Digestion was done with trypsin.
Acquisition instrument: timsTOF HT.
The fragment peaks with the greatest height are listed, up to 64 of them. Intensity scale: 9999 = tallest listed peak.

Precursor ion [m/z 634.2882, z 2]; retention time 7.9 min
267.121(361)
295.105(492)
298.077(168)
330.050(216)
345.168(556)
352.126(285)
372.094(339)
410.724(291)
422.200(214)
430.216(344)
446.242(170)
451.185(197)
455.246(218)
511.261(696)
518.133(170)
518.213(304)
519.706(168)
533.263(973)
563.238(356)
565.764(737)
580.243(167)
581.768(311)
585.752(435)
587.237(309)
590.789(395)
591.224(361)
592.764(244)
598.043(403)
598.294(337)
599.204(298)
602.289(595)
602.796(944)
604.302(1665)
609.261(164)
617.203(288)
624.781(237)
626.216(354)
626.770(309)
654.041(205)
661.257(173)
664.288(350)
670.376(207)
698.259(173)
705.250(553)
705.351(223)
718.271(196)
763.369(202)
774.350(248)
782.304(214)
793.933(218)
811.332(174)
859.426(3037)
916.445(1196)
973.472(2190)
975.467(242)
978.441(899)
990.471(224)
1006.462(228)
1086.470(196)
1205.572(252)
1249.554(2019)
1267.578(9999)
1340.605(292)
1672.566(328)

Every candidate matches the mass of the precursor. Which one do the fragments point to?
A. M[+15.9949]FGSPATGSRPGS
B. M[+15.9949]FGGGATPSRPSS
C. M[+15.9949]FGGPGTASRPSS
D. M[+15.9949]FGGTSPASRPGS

C = M[+15.9949]FGGPGTASRPSS.

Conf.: very strong
What each peak is: 446.242 (y4); 533.263 (y5); 604.302 (y6); 705.351 (y7); 859.426 (y9); 430.216 (y9++); 916.445 (y10); 973.472 (y11); 352.126 (b3); 563.238 (b6); 664.288 (b7); 978.441 (b10); 581.768 (b12++); 267.121 (a2); 602.289 (p-CH4SO++); 1267.578 (p)